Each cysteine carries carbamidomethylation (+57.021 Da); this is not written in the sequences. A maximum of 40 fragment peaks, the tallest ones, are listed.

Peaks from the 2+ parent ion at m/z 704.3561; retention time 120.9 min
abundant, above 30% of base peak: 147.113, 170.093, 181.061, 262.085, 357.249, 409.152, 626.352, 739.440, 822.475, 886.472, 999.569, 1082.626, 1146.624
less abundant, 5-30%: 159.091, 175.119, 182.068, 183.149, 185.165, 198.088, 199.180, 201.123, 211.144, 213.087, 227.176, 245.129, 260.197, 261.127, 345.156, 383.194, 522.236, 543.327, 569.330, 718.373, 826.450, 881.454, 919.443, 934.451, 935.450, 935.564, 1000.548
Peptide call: NM(+15.99)FLM(+15.99)LGPDPLK (confidence 99%)
Elemental formula: C63H102N14O18S2 | Theoretical neutral mass: 1406.6938 Da | Backbone bonds with an ion: 9 of 11 | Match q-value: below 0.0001 | From protein: Translation initiation factor IF-3 (infC, A0A1Z3N990) | Position in protein: 156-167 | Neutral mass: 1406.698 Da
Interpreted peaks: 147.113: y1; 183.149: PL-CO internal; 198.088: b2-CH4SO; 211.144: PL internal; 213.087: PD internal; 260.197: y2; 261.127: LM(+15.99) internal; 262.085: b2; 345.156: b3-CH4SO; 357.249: y3; 383.194: LGPD internal; 409.152: b3; 522.236: b4; 569.330: y5; 626.352: y6; 739.440: y7; 822.475: y8-CH4SO; 886.472: y8; 1082.626: y10-CH4SO; 1146.624: y10

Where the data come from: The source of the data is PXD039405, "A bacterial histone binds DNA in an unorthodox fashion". Conditions of this sample: organism: Bdellovibrio bacteriovorus; material: cells; extract: whole cell extract; method: Q Exactive, HCD, 120 min gradient. Digestion enzyme: trypsin. Spectra were acquired by HCD fragmentation.